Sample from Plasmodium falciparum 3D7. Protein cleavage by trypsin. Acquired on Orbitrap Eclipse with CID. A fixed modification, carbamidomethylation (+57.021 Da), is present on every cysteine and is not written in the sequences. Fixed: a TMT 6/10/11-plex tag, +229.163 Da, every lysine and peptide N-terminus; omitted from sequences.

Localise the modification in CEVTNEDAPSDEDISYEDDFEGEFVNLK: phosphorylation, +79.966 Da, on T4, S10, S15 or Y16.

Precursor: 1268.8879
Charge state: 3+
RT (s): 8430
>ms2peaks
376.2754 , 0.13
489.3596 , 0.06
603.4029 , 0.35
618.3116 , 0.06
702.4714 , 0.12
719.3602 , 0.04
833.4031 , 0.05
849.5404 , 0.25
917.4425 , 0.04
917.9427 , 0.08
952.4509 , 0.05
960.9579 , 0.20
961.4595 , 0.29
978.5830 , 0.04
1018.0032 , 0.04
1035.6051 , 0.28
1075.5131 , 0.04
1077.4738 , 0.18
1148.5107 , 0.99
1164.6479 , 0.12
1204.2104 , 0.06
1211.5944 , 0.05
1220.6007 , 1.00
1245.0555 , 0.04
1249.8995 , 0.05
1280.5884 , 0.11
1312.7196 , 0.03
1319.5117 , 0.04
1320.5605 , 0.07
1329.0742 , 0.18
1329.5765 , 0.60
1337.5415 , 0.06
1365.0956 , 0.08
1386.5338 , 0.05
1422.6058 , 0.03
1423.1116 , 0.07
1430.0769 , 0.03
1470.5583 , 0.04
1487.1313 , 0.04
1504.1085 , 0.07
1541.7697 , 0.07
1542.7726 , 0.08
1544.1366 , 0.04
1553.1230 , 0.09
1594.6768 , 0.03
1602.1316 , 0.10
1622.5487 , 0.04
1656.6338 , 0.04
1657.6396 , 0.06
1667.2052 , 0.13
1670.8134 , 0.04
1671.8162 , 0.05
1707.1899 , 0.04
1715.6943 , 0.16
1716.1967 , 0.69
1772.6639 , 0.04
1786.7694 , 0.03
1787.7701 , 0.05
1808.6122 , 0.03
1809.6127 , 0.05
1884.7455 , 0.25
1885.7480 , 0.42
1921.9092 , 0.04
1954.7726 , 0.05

The ion evidence from y14++ at 960.9579, b12+ at 1656.6338 and b14+ at 1884.7455 matches a modified S10 and not a modification on S15. It is S10, and not T4, that fits b7+ at 1077.4738, b8+ at 1148.5107 and y20++ at 1329.0742. Ion evidence (y13++ at 917.4425, y14++ at 960.9579 and b14+ at 1884.7455) fits S10, not Y16. The modification resides on S10; written in full, CEVTNEDAPS[Phospho]DEDISYEDDFEGEFVNLK.

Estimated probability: 98%
Peak identities: {"1148.5107": "b8+", "1885.7480": "b14+ iso1", "603.4029": "y3+", "961.4595": "y14++ iso1", "1035.6051": "y7+", "849.5404": "y5+", "1884.7455": "b14+", "960.9579": "y14++", "1329.0742": "y20++", "1077.4738": "b7+", "376.2754": "y1+", "702.4714": "y4+", "1164.6479": "y8+", "917.9427": "y13++ iso1", "1542.7726": "y11+ iso1", "1320.5605": "y20-NH3++", "1541.7697": "y11+", "489.3596": "y2+", "1657.6396": "b12+ iso1", "618.3116": "b3+", "833.4031": "b5+", "1671.8162": "y12+ iso1", "1787.7701": "b14-H3PO4+ iso1", "952.4509": "y14-NH3++", "719.3602": "b4+", "917.4425": "y13++", "1656.6338": "b12+", "978.5830": "y6+", "1670.8134": "y12+", "1786.7694": "b14-H3PO4+"}